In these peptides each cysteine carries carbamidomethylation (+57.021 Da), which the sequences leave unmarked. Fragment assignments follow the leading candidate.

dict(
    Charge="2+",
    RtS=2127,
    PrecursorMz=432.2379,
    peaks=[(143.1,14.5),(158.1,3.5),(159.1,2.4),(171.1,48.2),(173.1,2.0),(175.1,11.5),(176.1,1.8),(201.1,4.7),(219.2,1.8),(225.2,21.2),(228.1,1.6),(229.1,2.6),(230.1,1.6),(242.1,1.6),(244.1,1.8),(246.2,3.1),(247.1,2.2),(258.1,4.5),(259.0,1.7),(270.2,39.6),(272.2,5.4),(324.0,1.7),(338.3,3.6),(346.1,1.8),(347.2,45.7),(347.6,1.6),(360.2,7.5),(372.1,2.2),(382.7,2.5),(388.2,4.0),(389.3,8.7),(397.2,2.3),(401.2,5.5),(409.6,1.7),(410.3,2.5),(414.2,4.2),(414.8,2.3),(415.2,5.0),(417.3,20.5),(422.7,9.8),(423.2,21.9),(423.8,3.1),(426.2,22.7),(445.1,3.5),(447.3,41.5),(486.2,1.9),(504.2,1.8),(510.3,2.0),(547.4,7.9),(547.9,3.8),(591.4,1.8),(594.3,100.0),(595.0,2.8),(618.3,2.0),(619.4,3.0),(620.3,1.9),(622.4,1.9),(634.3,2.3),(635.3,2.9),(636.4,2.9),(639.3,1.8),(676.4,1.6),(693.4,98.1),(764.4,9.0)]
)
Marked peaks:
y(1) +R: 175.1
y(2) +A: 246.2
y(3) +N: 360.2
y(4) +S: 447.3
y(5) +F: 594.3
y(6) +V: 693.4
y(6)++: 347.2
y(7) +A: 764.4
y(7)++: 382.7
b(2) +VA: 171.1
b(3) +V: 270.2
b(4) +F: 417.3
b(6) +SN: 618.3
y(1)-NH3: 158.1
y(2)-NH3: 229.1
a(2): 143.1
a(4): 389.3
parent-H2O++: 423.2
Candidate peptides:
  VAVFSNAR, 99%
Mass error: -5.6 ppm | Intensity explained: 74% | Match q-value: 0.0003 | Species: Prymnesium parvum | Observed mass: 862.461 Da | Order not fixed by the main ion series: none

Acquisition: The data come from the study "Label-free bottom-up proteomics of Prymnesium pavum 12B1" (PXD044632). The sample analysed here came from Prymnesium parvum. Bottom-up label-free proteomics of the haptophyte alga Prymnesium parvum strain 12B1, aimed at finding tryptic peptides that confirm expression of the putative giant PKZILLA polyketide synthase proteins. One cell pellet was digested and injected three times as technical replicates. Recorded for this sample: strain: 12B1; material: lyophilized cell pellet; extract: tryptic peptides (urea/SDS lysate). Digestion of the proteins employed trypsin. The peptide ions were fragmented by CID; the mass spectrometer was Orbitrap Fusion. Low-resolution MS/MS; allow 0.5 m/z on fragment masses.